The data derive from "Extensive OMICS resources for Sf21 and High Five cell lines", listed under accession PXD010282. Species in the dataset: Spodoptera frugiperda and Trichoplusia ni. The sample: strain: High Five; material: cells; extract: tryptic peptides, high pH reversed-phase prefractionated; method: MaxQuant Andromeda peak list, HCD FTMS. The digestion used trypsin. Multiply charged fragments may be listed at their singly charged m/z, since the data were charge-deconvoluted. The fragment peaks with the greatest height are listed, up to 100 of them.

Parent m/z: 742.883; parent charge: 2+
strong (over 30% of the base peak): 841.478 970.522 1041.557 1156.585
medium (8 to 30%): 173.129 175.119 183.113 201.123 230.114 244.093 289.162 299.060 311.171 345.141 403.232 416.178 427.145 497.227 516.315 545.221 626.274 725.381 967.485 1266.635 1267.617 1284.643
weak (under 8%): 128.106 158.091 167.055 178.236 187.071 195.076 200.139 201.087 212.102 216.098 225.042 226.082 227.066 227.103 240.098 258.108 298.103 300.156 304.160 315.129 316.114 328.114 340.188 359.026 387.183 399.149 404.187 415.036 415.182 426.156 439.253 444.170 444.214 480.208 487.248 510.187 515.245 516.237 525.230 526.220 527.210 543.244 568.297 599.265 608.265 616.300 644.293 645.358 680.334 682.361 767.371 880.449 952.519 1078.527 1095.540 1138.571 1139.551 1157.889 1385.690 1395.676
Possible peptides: {"VTQDAEVPEIVER": 0.99}
Modifications: none | Chemical formula: C63H105N17O24 | Calculated monoisotopic mass: 1483.7518 Da | Explained intensity: 81% | Taxon: Trichoplusia ni | Measured neutral mass: 1483.751 Da | Residues the ladder does not order: V7-P8
Ions assigned:
175.119 y1
304.160 y2
403.232 y3
516.315 y4
645.358 y5
841.478 y7
970.522 y8
1041.557 y9
1156.585 y10
1284.643 y11
1385.690 y12
201.123 b2
444.214 b4
515.245 b5
644.293 b6
158.091 y1-17
725.381 y6-17
952.519 y8-18
1138.571 y10-18
1139.551 y10-17
1266.635 y11-18
1267.617 y11-17
183.113 b2-18
311.171 b3-18
626.274 b6-18
173.129 a2
487.248 a5
187.071 internal DA
201.087 internal AE
212.102 internal TQ-18
216.098 internal QD-28
227.103 internal PE
230.114 internal TQ
244.093 internal QD
298.103 internal DAE-18
300.156 internal AEV
315.129 internal QDA
316.114 internal DAE
340.188 internal PEI
345.141 internal TQD
415.182 internal DAEV
416.178 internal TQDA
439.253 internal VPEI
444.170 internal QDAE
568.297 internal PEIVE